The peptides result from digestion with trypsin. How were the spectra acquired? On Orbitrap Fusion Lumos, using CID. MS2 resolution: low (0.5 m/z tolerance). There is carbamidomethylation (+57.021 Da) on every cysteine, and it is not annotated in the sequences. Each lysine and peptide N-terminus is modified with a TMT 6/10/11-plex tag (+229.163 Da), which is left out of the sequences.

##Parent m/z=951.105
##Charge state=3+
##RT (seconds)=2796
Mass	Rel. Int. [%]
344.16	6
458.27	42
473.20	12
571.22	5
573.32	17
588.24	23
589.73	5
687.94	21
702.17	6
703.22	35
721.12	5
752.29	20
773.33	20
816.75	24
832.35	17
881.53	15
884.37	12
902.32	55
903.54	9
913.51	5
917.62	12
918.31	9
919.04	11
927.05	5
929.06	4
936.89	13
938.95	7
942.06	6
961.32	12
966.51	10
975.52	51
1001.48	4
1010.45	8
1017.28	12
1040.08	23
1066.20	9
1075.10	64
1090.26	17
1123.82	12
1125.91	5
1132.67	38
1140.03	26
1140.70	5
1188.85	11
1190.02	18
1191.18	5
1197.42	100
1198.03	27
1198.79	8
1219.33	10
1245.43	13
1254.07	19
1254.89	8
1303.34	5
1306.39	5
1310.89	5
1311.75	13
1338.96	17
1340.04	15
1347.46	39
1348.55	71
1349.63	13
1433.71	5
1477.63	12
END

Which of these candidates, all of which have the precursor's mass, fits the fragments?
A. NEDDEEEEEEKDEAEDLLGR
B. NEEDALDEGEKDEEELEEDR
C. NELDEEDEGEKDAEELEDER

A

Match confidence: almost certain, 99%
Interpreted peaks: [(344.16, "b1"), (458.27, "y4"), (473.20, "b2"), (571.22, "b3-NH3"), (573.32, "y5"), (588.24, "b3"), (687.94, "y10^2"), (703.22, "b4"), (752.29, "y11^2"), (773.33, "y7"), (816.75, "y12^2"), (832.35, "b5"), (881.53, "y13^2"), (884.37, "y8-H2O"), (902.32, "y8"), (918.31, "b11^2"), (936.89, "y14-H2O^2"), (961.32, "b6"), (966.51, "b12-H2O^2"), (975.52, "b12^2"), (1001.48, "y15-H2O^2"), (1010.45, "y15^2"), (1040.08, "b13^2"), (1075.10, "y16^2"), (1090.26, "b7"), (1132.67, "y17^2"), (1140.03, "b15^2"), (1190.02, "y18^2"), (1197.42, "b16^2"), (1219.33, "b8"), (1254.07, "b17^2"), (1310.89, "b18^2"), (1338.96, "b19^2"), (1348.55, "b9"), (1349.63, "b9+i"), (1477.63, "b10")]